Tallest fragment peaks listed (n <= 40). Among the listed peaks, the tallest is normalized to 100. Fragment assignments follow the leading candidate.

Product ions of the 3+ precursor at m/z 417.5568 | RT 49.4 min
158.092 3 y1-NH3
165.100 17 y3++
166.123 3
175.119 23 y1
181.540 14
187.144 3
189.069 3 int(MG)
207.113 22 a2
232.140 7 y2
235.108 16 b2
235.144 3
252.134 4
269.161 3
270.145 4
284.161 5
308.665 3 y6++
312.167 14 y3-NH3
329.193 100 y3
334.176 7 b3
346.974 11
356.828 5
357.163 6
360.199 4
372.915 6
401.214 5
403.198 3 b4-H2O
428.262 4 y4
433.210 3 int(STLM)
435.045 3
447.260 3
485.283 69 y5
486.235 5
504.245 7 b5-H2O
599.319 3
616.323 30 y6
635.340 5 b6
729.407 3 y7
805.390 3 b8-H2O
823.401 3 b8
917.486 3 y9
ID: AYVSTLMGVPGR
Posterior probability: 0.99
Molecular formula: C55H91N15O16S | Precursor error: -0.3 ppm | Intensity explained: 80% | Bond coverage: 9 of 11 | Protein: Eukaryotic translation initiation factor 3 subunit F (EIF3F, O00303) | Position in protein: 215-226 | Organism: Homo sapiens | Stretches of unproven order: A1-Y2, S4-T5

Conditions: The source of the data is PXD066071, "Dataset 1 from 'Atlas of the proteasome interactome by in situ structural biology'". The sample material stems from Homo sapiens. Recorded for this sample: treatment: in situ SDA crosslinking with UV; fraction: SEC fraction 10. enzyme=trypsin. Instrument: Orbitrap Eclipse.